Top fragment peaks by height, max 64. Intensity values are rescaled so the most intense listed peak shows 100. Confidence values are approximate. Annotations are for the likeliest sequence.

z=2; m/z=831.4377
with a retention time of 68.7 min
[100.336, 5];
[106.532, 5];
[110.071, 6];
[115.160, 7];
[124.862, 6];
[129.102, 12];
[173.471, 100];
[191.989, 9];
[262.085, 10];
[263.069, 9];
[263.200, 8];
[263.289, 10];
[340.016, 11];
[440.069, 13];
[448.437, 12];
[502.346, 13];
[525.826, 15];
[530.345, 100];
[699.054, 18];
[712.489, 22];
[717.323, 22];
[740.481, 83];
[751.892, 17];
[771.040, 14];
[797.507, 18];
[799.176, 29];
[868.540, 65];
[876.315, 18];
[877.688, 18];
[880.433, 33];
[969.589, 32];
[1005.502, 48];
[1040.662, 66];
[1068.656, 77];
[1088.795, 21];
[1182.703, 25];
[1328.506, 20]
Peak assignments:
- 530.345: b(4)
- 740.481: b(6)
- 797.507: b(7)
- 868.540: b(8)
- 969.589: b(9)
- 1068.656: b(10)
- 1182.703: b(11)
- 525.826: b(10)-H2O^2
- 502.346: a(4)
- 712.489: a(6)
- 1040.662: a(10)
- 262.085: NM[Oxidation] internal
- 263.069: M[Oxidation]D internal
Peptide: RFILPIGATVNM[Oxidation]DGAA
Confidence: fairly confident
Mods: oxidation on M12; Precursor mass error: +0.1 ppm; Share of listed intensity explained: 54%; Order taken from the database: R1-L4, P5-I6, M12-A16

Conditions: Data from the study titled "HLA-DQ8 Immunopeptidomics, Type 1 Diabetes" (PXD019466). Sample origin: Homo sapiens. The sample: material: B lymphoblastoid cells (EBV-transformed), HLA-DQ8 immunopurified peptides; extract: anti-HLA-DQ immunoaffinity, acid elution. No enzymatic digestion preceded the measurement of these peptides. Recorded on Orbitrap Fusion.